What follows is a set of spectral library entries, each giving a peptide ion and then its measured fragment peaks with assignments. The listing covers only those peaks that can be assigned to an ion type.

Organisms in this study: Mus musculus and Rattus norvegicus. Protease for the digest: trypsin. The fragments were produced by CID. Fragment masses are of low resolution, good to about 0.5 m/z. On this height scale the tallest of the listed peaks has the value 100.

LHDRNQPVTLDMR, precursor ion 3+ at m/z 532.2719
251.13 <13> [b2] 306.14 <92> [y2] 382.75 <33> [b6++] 416.34 <11> [y7++] 431.24 <28> [b7++] 480.74 <60> [b8++ or y8++]
494.64 <32> [y12+++] 537.28 <15> [y9++] 635.28 <60> [y5] 645.42 <100> [b11++] 672.96 <94> [y11++] 741.50 <10> [y12++]
764.47 <33> [b6] 831.43 <19> [y7]
How sure: almost certain

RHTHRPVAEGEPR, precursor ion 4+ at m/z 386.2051
272.10 <100> [y2] 294.24 <15> [b2 or y5++] 424.47 <67> [b11+++] 442.98 <30> [b7++] 458.25 <47> [y4] 478.49 <79> [b8++]
543.08 <49> [b9++] 562.48 <58> [b10-H2O++] 571.53 <54> [b10++] 587.17 <16> [y5]
How sure: almost certain

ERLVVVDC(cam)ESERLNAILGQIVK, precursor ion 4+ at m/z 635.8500
544.36 <50> [y5] 545.35 <9> [y5 13C] 567.47 <13> [b14+++] 591.08 <82> [b15+++] 597.36 <9> [b5] 657.43 <69> [y6]
658.49 <11> [y6 13C] 666.46 <21> [b17+++] 696.57 <6> [b6] 720.86 <13> [y13++] 737.00 <4> [b12++] 765.89 <13> [b20+++]
770.54 <9> [y7] 771.59 <3> [y7 13C] 785.65 <15> [y14++] 793.60 <9> [b13++] 811.53 <3> [b7] 850.58 <17> [b14++]
877.14 <8> [b15-H2O++] 886.12 <100> [b15++] 923.18 <10> [y16++] 942.70 <52> [b16++]
How sure: almost certain

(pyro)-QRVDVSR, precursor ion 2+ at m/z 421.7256
158.03 <11> [y1-NH3] 175.08 <18> [y1] 240.09 <6> [a2] 244.20 <3> [y2-H2O] 245.14 <5> [y2-NH3] 251.10 <11> [b2-NH3]
262.10 <16> [y2] 268.13 <27> [b2] 339.18 <3> [a3] 343.20 <9> [y3-H2O] 361.22 <88> [y3] 367.21 <5> [b3]
465.17 <9> [b4-NH3] 476.26 <40> [y4] 482.25 <100> [b4] 557.34 <4> [y5-H2O] 558.36 <10> [y5-NH3] 575.27 <37> [y5]
581.30 <22> [b5] 650.29 <7> [b6-H2O] 668.34 <17> [b6]
How sure: almost certain

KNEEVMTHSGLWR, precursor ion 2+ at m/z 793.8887
355.09 <5> [b3-NH3] 361.17 <5> [y2] 501.18 <3> [b4] 531.32 <12> [y4] 582.30 <6> [b5-H2O] 583.30 <7> [b5-NH3]
600.32 <8> [b5] 608.36 <4> [y10++] 618.34 <40> [y5] 714.26 <3> [b6-NH3] 721.00 <16> [y12-H2O++] 729.87 <51> [y12++]
731.32 <5> [b6] 737.38 <4> [y6-H2O] 755.41 <49> [y6] 832.38 <6> [b7] 838.47 <7> [y7-H2O] 856.44 <56> [y7]
857.41 <6> [y7 13C] 951.49 <5> [b8-H2O] 969.46 <20> [b8] 987.48 <100> [y8] 988.48 <7> [y8 13C] 1056.49 <7> [b9]
1086.56 <40> [y9] 1087.67 <3> [y9 13C] 1197.49 <4> [y10-H2O] 1215.58 <24> [y10] 1226.71 <5> [b11] 1326.65 <6> [y11-H2O]
1344.64 <21> [y11] 1345.53 <3> [y11 13C] 1412.76 <5> [b12] 1458.78 <11> [y12]
How sure: almost certain

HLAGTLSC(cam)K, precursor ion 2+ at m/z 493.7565
223.04 <22> [a2] 251.04 <48> [b2] 304.14 <19> [b3-H2O] 462.09 <15> [b5-H2O] 593.24 <6> [b6] 665.39 <26> [y6]
718.41 <6> [y7-H2O] 736.35 <100> [y7] 849.42 <18> [y8]
How sure: almost certain